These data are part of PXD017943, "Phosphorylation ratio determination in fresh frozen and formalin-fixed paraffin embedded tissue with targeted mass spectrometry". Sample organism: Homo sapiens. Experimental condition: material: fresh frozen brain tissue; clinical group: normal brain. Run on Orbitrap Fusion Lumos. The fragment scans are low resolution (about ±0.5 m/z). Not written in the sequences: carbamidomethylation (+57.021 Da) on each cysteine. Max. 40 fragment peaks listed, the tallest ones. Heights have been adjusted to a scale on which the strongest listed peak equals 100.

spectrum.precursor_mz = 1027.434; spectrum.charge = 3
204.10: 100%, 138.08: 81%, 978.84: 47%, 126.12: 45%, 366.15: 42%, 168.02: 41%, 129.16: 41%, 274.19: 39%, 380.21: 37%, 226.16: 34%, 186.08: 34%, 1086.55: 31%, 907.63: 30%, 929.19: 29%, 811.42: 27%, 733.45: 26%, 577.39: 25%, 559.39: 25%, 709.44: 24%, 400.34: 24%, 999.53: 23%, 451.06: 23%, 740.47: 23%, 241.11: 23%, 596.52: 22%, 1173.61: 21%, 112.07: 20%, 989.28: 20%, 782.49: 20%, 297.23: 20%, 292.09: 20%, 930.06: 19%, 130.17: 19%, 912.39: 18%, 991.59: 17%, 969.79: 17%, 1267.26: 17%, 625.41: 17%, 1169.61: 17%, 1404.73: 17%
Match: ELHAGS[Phospho]PSAHEAPQALSGSSSSTAGSCSSDK (fairly confident); or ELHAGSPS[Phospho]AHEAPQALSGSSSSTAGSCSSDK (doubtful)
Same sequence; the site is what is uncertain.
Modifications: phosphorylation on S6
Chemical formula: C119H191N38O54PS
Explained intensity: 41%
Organism: Homo sapiens
Observed mass: 3079.280 Da
Peak identities for the first candidate:
596.52,y5
740.47,y7
811.42,y8
912.39,y9
999.53,y10
1086.55,y11
1173.61,y12
1404.73,y15
907.63,y19^2
380.21,b3
226.16,b4^2
782.49,b15^2
129.16,y1-H2O
577.39,b6-H3PO4
1169.61,b12-H3PO4
733.45,b15-H3PO4^2
989.28,b20-H2O^2
978.84,b30^3 or y30-H2O^3